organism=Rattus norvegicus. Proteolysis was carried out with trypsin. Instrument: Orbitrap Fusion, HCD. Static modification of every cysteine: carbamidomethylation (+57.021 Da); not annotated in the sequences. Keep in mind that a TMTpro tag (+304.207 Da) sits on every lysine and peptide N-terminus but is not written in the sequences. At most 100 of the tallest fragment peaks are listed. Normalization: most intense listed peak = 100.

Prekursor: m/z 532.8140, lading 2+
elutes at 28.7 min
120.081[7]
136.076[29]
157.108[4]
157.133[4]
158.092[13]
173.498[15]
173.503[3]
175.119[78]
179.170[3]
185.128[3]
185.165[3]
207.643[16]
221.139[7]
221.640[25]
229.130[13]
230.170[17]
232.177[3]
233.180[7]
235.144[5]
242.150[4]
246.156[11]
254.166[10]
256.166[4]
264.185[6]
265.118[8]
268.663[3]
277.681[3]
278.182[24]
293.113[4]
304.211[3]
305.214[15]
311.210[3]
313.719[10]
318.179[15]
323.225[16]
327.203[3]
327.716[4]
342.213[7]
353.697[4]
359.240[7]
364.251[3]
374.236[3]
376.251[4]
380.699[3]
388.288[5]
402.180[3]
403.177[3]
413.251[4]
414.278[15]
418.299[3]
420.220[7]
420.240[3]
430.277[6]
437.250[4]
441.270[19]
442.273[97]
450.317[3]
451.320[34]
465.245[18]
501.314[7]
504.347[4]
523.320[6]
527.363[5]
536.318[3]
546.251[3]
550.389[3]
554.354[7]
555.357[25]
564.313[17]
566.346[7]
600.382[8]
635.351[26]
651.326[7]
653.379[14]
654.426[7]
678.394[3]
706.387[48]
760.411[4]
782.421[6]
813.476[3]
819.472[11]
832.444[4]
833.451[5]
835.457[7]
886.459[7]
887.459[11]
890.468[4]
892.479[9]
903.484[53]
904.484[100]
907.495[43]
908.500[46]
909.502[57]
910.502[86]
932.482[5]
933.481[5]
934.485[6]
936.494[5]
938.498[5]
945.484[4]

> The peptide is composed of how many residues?
It contains 7 residues.

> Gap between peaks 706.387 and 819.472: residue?
The residue matching the gap of 113.085 is leucine or isoleucine (L/I), residue mass 113.084.

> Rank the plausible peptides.
CVAALAR, probability 99%

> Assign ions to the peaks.
* 175.119 = y1
* 706.387 = b4
* 635.351 = b3
* 465.245 = b1
* 564.313 = b2
* 305.214 = tag ion
* 229.130 = y2-NH3
* 158.092 = y1-NH3
* 819.472 = b5
* 246.156 = y2
* 600.382 = y6
* 501.314 = y5
* 359.240 = y3
* 342.213 = y3-NH3
* 430.277 = y4
* 242.150 = int(VAA)
* 437.250 = a1
* 413.251 = y4-NH3
* 256.166 = int(AAL)
* 157.108 = y1-H2O
* 678.394 = a4
* 327.203 = int(AALA)
* 536.318 = a2